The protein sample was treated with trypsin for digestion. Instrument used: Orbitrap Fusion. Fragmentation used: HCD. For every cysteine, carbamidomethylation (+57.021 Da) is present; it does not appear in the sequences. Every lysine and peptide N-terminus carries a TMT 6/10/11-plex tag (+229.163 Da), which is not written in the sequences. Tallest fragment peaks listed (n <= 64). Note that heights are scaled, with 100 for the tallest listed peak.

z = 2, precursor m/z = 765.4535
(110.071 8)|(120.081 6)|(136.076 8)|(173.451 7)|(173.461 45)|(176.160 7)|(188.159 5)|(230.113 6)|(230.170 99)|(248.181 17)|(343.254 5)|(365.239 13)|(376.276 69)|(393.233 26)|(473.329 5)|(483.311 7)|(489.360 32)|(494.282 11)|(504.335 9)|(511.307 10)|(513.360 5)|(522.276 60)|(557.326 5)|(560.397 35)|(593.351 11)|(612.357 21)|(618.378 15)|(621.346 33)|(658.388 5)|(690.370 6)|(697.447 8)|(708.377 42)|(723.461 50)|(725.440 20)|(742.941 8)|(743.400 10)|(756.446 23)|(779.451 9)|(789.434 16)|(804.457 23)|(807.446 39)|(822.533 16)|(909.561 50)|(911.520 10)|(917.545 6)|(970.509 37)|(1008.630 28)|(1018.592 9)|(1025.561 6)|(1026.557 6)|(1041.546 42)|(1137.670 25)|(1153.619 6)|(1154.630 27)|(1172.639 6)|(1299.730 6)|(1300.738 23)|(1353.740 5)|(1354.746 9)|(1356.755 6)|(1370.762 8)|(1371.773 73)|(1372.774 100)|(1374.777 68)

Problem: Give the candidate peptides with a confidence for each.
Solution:
- YEVSVYALK 0.99

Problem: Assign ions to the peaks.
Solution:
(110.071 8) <?>|(120.081 6) <?>|(136.076 8) <imm. Y>|(173.451 7) <?>|(173.461 45) <?>|(176.160 7) <?>|(188.159 5) <?>|(230.113 6) <?>|(230.170 99) <tag ion>|(248.181 17) <?>|(343.254 5) <?>|(365.239 13) <a1+>|(376.276 69) <y1+>|(393.233 26) <b1+>|(473.329 5) <?>|(483.311 7) <?>|(489.360 32) <y2+>|(494.282 11) <a2+>|(504.335 9) <?>|(511.307 10) <?>|(513.360 5) <?>|(522.276 60) <b2+>|(557.326 5) <?>|(560.397 35) <y3+>|(593.351 11) <a3+>|(612.357 21) <?>|(618.378 15) <?>|(621.346 33) <b3+>|(658.388 5) <?>|(690.370 6) <b4-H2O+>|(697.447 8) <?>|(708.377 42) <b4+>|(723.461 50) <y4+>|(725.440 20) <?>|(742.941 8) <?>|(743.400 10) <?>|(756.446 23) <p-H2O++>|(779.451 9) <a5+>|(789.434 16) <b5-H2O+>|(804.457 23) <?>|(807.446 39) <b5+>|(822.533 16) <y5+>|(909.561 50) <y6+>|(911.520 10) <?>|(917.545 6) <?>|(970.509 37) <b6+>|(1008.630 28) <y7+>|(1018.592 9) <?>|(1025.561 6) <?>|(1026.557 6) <?>|(1041.546 42) <b7+>|(1137.670 25) <y8+>|(1153.619 6) <?>|(1154.630 27) <b8+>|(1172.639 6) <?>|(1299.730 6) <?>|(1300.738 23) <?>|(1353.740 5) <?>|(1354.746 9) <?>|(1356.755 6) <?>|(1370.762 8) <?>|(1371.773 73) <?>|(1372.774 100) <?>|(1374.777 68) <?>

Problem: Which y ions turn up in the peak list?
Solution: y1, y2, y3, y4, y5, y6, y7 and y8.

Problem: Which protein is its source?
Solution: Fibronectin (FN1, P02751), residues 1879 to 1887.

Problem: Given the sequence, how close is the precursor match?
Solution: We calculate m/z 765.4526, so the error is +1.2 ppm.

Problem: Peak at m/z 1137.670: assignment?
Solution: It is y8+ at m/z 1137.670: the last 8 residues (EVSVYALK), charge 1+.